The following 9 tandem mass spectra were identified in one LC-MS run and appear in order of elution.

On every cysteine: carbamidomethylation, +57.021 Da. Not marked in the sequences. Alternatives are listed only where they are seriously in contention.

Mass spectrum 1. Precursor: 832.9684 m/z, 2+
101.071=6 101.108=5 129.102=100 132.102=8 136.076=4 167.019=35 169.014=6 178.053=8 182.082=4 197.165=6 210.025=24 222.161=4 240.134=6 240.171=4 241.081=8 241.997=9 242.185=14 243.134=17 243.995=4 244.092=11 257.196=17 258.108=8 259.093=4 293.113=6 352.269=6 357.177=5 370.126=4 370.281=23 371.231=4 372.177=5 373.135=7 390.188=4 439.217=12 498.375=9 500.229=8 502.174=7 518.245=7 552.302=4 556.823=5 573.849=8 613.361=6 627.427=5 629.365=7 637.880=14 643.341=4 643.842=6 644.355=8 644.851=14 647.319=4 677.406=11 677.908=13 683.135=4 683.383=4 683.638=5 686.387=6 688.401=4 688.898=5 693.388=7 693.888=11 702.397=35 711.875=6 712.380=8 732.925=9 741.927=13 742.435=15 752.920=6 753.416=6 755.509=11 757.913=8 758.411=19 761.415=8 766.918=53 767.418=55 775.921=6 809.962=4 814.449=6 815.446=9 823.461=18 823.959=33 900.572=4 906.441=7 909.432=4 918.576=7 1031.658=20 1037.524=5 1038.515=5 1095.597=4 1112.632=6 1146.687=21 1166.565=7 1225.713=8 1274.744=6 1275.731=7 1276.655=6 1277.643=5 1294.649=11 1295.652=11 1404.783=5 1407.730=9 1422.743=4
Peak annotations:
101.07 Q immonium
101.11 a(1)
132.10 y(1)
136.08 Y immonium
240.17 b(2)-NH3
241.08 internal EE-H2O
242.19 internal KI
243.13 y(2)-H2O
244.09 internal DQ
257.20 b(2)
258.11 internal QE
259.09 internal EE
352.27 b(3)-H2O
357.18 internal IDQ
370.28 b(3)
371.23 internal IKE
372.18 y(3)-H2O
373.14 internal DQE
390.19 y(3)
498.38 b(4)
500.23 y(4)-H2O
502.17 internal DQEE
518.25 y(4)
573.85 b(9)^2
627.43 b(5)
629.37 b(10)-NH3^2
637.88 b(10)^2
693.39 b(11)-H2O^2
693.89 b(11)-NH3^2
702.40 b(11)^2
755.51 b(6)
757.91 b(12)-H2O^2
758.41 b(12)-NH3^2
766.92 b(12)^2
767.42 b(12)^2 isotope
823.46 precursor-H2O^2
823.96 precursor-NH3^2
900.57 b(7)-H2O
909.43 y(7)
918.58 b(7)
1031.66 b(8)
1037.52 y(8)
1146.69 b(9)
1166.57 y(9)
1274.74 b(10)
1276.66 y(10)-H2O
1277.64 y(10)-NH3
1294.65 y(10)
1295.65 y(10) isotope
1407.73 y(11)
Sequence: KKIKEKYIDQEEL selected as M+1 - highly likely
Calculated mass: 1662.9192 Da

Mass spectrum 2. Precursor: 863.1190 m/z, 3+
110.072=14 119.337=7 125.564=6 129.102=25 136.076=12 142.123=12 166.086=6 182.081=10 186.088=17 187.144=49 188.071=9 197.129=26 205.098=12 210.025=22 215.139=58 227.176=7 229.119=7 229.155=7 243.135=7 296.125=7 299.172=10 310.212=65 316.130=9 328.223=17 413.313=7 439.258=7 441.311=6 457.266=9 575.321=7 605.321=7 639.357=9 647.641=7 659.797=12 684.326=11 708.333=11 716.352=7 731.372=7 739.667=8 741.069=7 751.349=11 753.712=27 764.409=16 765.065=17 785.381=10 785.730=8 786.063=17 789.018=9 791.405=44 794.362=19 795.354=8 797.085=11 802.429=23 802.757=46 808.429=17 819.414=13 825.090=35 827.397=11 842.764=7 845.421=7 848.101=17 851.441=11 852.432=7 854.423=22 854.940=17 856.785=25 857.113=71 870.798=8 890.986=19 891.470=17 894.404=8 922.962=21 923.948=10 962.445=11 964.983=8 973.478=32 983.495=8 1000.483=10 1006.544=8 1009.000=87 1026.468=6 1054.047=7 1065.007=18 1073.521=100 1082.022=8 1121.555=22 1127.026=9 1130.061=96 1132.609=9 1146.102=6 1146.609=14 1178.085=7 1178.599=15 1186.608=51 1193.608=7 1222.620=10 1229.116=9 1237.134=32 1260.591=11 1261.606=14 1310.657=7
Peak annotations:
110.07 H immonium
136.08 Y immonium
182.08 y(1)
186.09 internal AN
187.14 a(2)
197.13 b(2)-H2O
215.14 b(2)
227.18 internal IL
243.14 internal LE
296.13 y(2)
299.17 internal LAN
310.21 b(3)-H2O
328.22 b(3)
413.31 a(4)
441.31 b(4)
457.27 internal TILE
575.32 b(10)^2
639.36 b(11)^2
753.71 y(19)^3
764.41 y(6)
791.41 y(20)^3
825.09 y(21)^3
845.42 y(14)-H2O^2
854.42 y(14)^2
856.79 precursor-H2O^3
857.11 precursor-NH3^3
922.96 y(15)^2
964.98 y(16)-NH3^2
973.48 y(16)^2
1000.48 y(17)-NH3^2
1006.54 y(8)
1009.00 y(17)^2
1054.05 b(18)^2
1065.01 y(18)-NH3^2
1073.52 y(18)^2
1121.56 y(19)-NH3^2
1130.06 y(19)^2
1132.61 b(10)-NH3
1146.10 b(20)^2
1146.61 b(20)^2 isotope
1178.09 y(20)-NH3^2
1186.61 y(20)^2
1222.62 y(10)
1237.13 y(21)^2
Sequence: ITILEATHRNQSSENKRQLANY selected as M+1 - almost certain
Calculated mass: 2585.3310 Da

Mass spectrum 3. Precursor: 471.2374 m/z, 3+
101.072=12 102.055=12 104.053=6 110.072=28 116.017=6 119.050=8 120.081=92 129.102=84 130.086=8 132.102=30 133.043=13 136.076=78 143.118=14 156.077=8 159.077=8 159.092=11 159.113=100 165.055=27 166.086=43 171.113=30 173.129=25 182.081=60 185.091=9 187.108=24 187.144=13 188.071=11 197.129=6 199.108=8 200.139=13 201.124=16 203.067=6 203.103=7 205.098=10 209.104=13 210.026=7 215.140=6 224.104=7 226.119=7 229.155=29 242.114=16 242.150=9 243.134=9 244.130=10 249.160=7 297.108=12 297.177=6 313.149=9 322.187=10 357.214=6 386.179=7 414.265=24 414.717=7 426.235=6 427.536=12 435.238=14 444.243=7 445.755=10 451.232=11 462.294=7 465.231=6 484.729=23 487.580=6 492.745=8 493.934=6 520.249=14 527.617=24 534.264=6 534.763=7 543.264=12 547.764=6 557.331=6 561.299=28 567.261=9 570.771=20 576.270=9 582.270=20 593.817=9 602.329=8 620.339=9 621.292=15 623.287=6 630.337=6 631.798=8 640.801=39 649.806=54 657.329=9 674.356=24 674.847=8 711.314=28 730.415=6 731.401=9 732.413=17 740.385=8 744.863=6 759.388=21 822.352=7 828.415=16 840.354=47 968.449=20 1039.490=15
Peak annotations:
102.06 E immonium
104.05 M immonium
120.08 F immonium
143.12 a(2)
166.09 y(1)
171.11 b(2)
226.12 y(3)^2
322.19 y(2)
426.24 b(5)-H2O
444.24 b(5)
451.23 y(3)
465.23 precursor-H2O^3
484.73 y(7)^2
520.25 y(8)^2
570.77 y(9)^2
582.27 y(4)
621.29 y(10)^2
640.80 y(11)-H2O^2
649.81 y(11)^2
711.31 y(5)
822.35 y(6)-H2O
840.35 y(6)
968.45 y(7)
1039.49 y(8)
Sequence: LGTTAKEEMERF - highly likely
Calculated mass: 1410.6813 Da; Error: +6.4 ppm; Peptide ends: one end was not made by the enzyme

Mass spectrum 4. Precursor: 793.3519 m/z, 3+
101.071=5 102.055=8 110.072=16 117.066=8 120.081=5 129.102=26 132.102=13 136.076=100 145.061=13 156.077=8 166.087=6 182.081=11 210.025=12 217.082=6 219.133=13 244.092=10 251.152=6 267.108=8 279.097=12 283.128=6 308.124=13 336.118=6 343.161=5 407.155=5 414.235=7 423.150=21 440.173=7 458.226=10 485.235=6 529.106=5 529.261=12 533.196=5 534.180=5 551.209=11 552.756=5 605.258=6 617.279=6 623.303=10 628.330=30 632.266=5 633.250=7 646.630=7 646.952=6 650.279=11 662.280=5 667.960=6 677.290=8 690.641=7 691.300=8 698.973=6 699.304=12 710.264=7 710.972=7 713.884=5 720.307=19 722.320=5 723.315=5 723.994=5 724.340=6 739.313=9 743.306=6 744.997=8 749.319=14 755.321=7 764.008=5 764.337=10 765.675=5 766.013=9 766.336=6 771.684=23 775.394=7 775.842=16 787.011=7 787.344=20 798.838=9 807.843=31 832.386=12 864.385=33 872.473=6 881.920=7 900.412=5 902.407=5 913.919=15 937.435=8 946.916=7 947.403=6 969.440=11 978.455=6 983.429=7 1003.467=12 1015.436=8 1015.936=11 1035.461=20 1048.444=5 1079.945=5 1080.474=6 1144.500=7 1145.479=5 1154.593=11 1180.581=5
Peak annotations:
101.07 Q immonium
102.06 E immonium
110.07 H immonium
117.07 a(2)
132.10 y(1)
136.08 Y immonium
145.06 b(2)
217.08 internal ES
219.13 y(2)
244.09 internal DQ
251.15 internal LH
267.11 internal HE
279.10 internal YD
308.12 b(3)
336.12 internal GYD
343.16 internal DQV
407.16 internal YDQ
423.15 b(4)
485.24 y(4)
533.20 b(5)-H2O
534.18 b(5)-NH3
551.21 b(5)
552.76 y(9)^2
617.28 y(10)^2
632.27 y(5)
633.25 b(6)-NH3
650.28 b(6)
690.64 y(17)^3
739.31 y(12)^2
745.00 y(18)^3
764.01 y(19)^3
764.34 y(19)^3 isotope
771.68 precursor-CH4SO^3
775.84 y(13)-CH4SO^2
787.01 precursor-H2O^3
787.34 precursor-NH3^3
798.84 y(13)-H2O^2
807.84 y(13)^2
832.39 y(14)-CH4SO^2
864.39 y(14)^2
881.92 y(15)-CH4SO^2
900.41 b(8)
902.41 y(7)
913.92 y(15)^2
946.92 b(16)^2
969.44 y(16)-NH3^2
1003.47 y(8)
1015.44 b(17)^2
1015.94 b(17)^2 isotope
1035.46 y(17)^2
1079.95 b(18)^2
1144.50 b(10)
Sequence: SGYDQVLHEDETTNRM[Oxidation]HESL selected as M+1 - almost certain
Calculated mass: 2376.0288 Da

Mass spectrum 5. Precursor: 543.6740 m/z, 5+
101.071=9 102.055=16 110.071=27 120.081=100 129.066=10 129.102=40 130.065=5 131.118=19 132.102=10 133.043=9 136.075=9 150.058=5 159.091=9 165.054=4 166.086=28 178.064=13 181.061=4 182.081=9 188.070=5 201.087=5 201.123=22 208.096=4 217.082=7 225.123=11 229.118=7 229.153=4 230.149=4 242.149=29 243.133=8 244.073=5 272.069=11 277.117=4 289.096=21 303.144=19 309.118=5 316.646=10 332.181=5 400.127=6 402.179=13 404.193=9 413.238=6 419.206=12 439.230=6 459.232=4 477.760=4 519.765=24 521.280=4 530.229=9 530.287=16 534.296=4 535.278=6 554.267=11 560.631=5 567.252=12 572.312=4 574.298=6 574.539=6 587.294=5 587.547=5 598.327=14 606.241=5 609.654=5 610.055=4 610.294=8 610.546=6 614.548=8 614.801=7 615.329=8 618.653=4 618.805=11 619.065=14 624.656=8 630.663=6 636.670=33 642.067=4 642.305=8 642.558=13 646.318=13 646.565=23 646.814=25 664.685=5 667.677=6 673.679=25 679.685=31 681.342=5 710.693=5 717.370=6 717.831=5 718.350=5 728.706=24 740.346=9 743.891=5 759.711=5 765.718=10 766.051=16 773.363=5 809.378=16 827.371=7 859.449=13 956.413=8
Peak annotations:
101.07 Q immonium
102.06 E immonium
110.07 H immonium
120.08 F immonium
133.04 C(cam) immonium
136.08 Y immonium
166.09 y(1)
225.12 b(2)-NH3
242.15 b(2)
303.14 y(2)
402.18 b(3)
404.19 y(3)
519.77 y(8)^2
560.63 y(13)^3
567.25 y(4)
598.33 y(14)^3
636.67 y(15)^3
679.69 y(16)^3
728.71 y(17)^3
809.38 y(6)
Sequence: IQCQFEDLNKRKDTKEIYTHF selected as M+1 - almost certain
Calculated mass: 2712.3330 Da

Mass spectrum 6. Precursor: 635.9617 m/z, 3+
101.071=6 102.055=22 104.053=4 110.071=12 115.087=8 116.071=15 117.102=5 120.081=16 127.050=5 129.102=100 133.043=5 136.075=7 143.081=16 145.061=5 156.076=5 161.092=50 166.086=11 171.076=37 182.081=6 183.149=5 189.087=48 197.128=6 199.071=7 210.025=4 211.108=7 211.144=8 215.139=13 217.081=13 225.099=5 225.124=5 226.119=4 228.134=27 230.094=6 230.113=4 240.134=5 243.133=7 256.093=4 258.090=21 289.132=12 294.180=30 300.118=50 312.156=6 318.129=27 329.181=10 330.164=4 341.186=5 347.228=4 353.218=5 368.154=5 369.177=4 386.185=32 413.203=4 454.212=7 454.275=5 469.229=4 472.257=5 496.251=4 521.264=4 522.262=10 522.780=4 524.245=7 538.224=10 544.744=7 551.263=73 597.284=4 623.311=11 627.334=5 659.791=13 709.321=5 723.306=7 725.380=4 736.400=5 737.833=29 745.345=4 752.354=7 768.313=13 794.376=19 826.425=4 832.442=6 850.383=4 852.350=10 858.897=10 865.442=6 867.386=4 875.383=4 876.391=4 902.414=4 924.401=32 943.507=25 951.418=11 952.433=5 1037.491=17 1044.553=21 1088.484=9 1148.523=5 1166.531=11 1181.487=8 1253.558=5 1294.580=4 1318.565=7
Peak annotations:
102.06 E immonium
110.07 H immonium
120.08 F immonium
133.04 C(cam) immonium
161.09 a(2)
166.09 y(1)
171.08 b(2)-H2O
189.09 b(2)
199.07 internal SE-H2O
215.14 internal EL-CO
217.08 internal SE
225.12 internal EL-H2O
230.09 internal PC-CO
243.13 internal EL
258.09 internal PC
289.13 internal CK
294.18 y(2)
300.12 b(3)-H2O
312.16 internal SEL-H2O
318.13 b(3)
330.16 internal SEL
368.15 internal TEH
386.19 internal PCK
413.20 b(4)-H2O
454.21 y(3)
544.74 y(9)^2
551.26 y(4)
659.79 y(11)^2
709.32 y(12)^2
723.31 y(6)
737.83 y(13)^2
794.38 y(14)^2
850.38 y(15)-NH3^2
852.35 y(7)
858.90 y(15)^2
902.41 y(16)^2
951.42 y(8)
1088.48 y(9)
1318.57 y(11)
Sequence: TSELGVTEHVEGDPCKF selected as M+1 - almost certain
Calculated mass: 1903.8622 Da

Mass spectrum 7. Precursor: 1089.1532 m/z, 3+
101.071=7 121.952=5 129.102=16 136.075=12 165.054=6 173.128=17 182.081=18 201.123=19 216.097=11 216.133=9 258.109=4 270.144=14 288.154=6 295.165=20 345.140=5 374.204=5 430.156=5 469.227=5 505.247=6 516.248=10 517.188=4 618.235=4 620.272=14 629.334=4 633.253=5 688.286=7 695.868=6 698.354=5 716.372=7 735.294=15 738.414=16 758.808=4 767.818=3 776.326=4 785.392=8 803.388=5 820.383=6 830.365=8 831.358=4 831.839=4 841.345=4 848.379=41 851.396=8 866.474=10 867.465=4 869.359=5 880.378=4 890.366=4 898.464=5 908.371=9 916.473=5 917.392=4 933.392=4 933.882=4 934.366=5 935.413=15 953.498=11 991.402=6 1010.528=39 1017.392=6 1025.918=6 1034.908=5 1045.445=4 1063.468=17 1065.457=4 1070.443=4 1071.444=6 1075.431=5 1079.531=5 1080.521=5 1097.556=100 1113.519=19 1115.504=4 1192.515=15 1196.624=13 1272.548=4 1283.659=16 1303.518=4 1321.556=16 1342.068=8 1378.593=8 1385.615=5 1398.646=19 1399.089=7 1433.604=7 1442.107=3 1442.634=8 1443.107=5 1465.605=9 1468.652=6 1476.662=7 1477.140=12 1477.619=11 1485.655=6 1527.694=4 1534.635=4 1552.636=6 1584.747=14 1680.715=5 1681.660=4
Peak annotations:
101.07 Q immonium
136.08 Y immonium
173.13 internal IS-CO
182.08 y(1)
201.12 internal IS
216.10 internal SQ
216.13 b(2)
258.11 internal QE
270.14 internal ISS-H2O
288.15 internal ISS
295.17 y(2)
345.14 internal SQE
374.20 b(4)
430.16 internal QGED
469.23 y(4)
505.25 b(5)
620.27 b(6)
735.29 b(7)
738.41 y(6)
767.82 b(15)-H2O^2
820.38 a(8)
830.37 b(8)-H2O
831.36 b(8)-NH3
831.84 b(16)-H2O^2
848.38 b(8)
866.47 y(7)
869.36 b(17)^2
917.39 b(9)-H2O
933.88 b(18)^2
935.41 b(9)
953.50 y(8)
991.40 b(19)^2
1010.53 y(9)
1025.92 b(20)-H2O^2
1034.91 b(20)^2
1045.45 b(10)-H2O
1063.47 b(10)
1075.43 b(21)-H2O^2
1079.53 y(10)-H2O
1080.52 y(10)-NH3
1097.56 y(10)
1192.52 b(11)
1196.62 y(11)
1283.66 y(12)
1321.56 b(12)
1342.07 b(26)^2
1378.59 b(13)
1433.60 b(28)-NH3^2
1442.11 b(28)^2
1465.61 b(14)
1477.14 b(29)-NH3^2
1485.66 b(29)^2
1534.64 b(15)-H2O
1552.64 b(15)
1584.75 y(15)
1680.72 b(16)
Sequence: SKGTMDDISQEEGSSQGEDSVSGSQRISSIY selected as M+1 - almost certain
Calculated mass: 3263.4372 Da

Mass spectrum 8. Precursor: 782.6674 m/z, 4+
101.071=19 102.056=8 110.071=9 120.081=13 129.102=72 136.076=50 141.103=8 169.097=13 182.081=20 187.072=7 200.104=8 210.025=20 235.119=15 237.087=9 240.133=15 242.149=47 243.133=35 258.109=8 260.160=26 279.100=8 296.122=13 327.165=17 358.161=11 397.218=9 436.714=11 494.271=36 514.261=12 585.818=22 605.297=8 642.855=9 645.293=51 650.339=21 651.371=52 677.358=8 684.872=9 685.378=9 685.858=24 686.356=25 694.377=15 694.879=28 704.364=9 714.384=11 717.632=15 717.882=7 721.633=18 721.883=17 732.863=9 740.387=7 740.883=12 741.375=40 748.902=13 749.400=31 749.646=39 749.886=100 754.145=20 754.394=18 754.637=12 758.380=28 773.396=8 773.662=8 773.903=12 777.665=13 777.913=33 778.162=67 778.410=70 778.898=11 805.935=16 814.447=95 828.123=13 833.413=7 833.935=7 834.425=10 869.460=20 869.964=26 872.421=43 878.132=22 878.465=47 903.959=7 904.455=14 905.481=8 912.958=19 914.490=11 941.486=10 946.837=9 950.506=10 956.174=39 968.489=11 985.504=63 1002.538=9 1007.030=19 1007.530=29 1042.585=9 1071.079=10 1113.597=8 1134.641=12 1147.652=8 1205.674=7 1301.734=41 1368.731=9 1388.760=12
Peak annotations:
101.07 a(1)
102.06 E immonium
110.07 H immonium
141.10 internal PA-CO
169.10 internal PA
187.07 internal GE
200.10 internal AQ
235.12 internal PH
240.13 internal PAA
242.15 y(2)-H2O
243.13 y(2)-NH3
258.11 internal GEA
260.16 y(2)
327.17 internal PAAS
397.22 y(3)
436.71 b(8)^2
494.27 y(4)
585.82 b(11)^2
642.86 y(12)-NH3^2
645.29 b(6)
650.34 b(12)^2
651.37 y(12)^2
677.36 y(6)-NH3
685.86 b(13)^2
686.36 b(13)^2 isotope
694.38 y(6)
694.88 y(13)^2
714.38 y(21)^3
721.88 y(14)-NH3^2
740.88 b(14)-H2O^2
741.38 b(14)-NH3^2
749.89 b(14)^2
758.38 b(7)
777.67 precursor-H2O^4
777.91 precursor-NH3^4
778.16 precursor-NH3^4 isotope
778.41 precursor-NH3^4 2nd isotope
805.94 y(16)-NH3^2
814.45 y(16)^2
833.94 b(16)^2
869.46 b(17)^2
869.96 y(17)-NH3^2
872.42 b(8)
878.13 b(26)^3
878.47 y(17)^2
903.96 b(18)-H2O^2
904.46 b(18)-NH3^2
905.48 y(18)-NH3^2
912.96 b(18)^2
956.17 b(28)^3
968.49 b(9)-NH3
985.50 b(9)
1007.03 y(20)^2
1007.53 y(20)^2 isotope
1071.08 y(21)^2
1113.60 b(10)
1147.65 y(10)
1301.73 y(12)
1368.73 y(27)-H2O^2
1388.76 y(13)
Sequence: QRSASDINLKGEAQPAASPGPSLRSLPHQL selected as M+2 - almost certain
Calculated mass: 3124.6378 Da

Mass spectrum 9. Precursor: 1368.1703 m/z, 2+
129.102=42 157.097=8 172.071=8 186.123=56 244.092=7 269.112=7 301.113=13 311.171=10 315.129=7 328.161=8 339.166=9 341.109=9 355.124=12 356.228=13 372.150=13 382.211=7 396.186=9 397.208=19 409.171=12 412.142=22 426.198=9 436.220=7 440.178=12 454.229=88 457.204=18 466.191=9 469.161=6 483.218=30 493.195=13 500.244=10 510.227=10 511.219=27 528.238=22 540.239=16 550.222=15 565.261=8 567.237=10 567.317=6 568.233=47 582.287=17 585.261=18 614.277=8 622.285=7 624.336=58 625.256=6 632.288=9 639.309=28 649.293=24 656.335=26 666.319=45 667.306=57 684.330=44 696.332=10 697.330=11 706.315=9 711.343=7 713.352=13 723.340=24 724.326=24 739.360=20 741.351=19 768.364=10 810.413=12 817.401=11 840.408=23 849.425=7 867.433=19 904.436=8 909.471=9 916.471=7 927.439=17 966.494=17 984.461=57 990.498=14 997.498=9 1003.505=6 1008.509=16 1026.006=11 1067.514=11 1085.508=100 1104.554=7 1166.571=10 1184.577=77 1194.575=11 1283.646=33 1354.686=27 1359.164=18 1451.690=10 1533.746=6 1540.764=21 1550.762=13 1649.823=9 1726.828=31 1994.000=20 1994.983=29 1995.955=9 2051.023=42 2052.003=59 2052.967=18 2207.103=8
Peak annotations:
129.10 a(2)
157.10 b(2)
172.07 internal GN
186.12 a(3)
244.09 internal NE
269.11 y(2)
301.11 internal GNE
311.17 internal GVGP
315.13 internal NEA
328.16 b(4)
356.23 internal GIGK
372.15 internal GNEA
397.21 y(3)
436.22 y(4)-H2O
440.18 b(5)-NH3
454.23 y(4)
457.20 b(5)
500.24 a(6)
510.23 b(6)-H2O
511.22 b(6)-NH3
528.24 b(6)
567.32 y(5)
568.23 b(7)-NH3
585.26 b(7)
624.34 y(6)
656.34 a(8)
666.32 b(8)-H2O
667.31 b(8)-NH3
684.33 b(8)
713.35 a(9)
723.34 b(9)-H2O
724.33 b(9)-NH3
739.36 y(7)
741.35 b(9)
840.41 y(8)
927.44 y(9)
984.46 y(10)
990.50 b(12)-H2O
997.50 y(20)^2
1008.51 b(12)
1026.01 y(21)^2
1085.51 y(11)
1166.57 y(12)-H2O
1184.58 y(12)
1194.58 b(14)
1283.65 y(13)
1354.69 y(14)
1359.16 precursor-NH3^2
1451.69 b(16)
1533.75 b(17)-NH3
1540.76 y(15)
1550.76 b(17)
1649.82 b(18)
1726.83 y(17)
1994.00 y(20)
1995.96 b(22)
2051.02 y(21)
2207.10 y(23)
Sequence: GVGNEAGVGPGLGEWAVVTGSTDGIGKSY selected as M+1 - almost certain
Calculated mass: 2733.3246 Da

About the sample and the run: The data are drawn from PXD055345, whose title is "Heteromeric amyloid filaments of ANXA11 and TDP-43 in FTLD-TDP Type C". Sample: Homo sapiens. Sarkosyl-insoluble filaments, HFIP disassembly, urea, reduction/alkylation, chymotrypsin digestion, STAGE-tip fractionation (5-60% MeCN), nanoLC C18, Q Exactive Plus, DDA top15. Sample details: material: prefrontal cortex, sarkosyl-insoluble filament extract; clinical group: FTLD-TDP type C; extract: sarkosyl-insoluble, chymotrypsin digest; fraction: 1. The digest was prepared with chymotrypsin. Which instrument and fragmentation? Q Exactive Plus and HCD.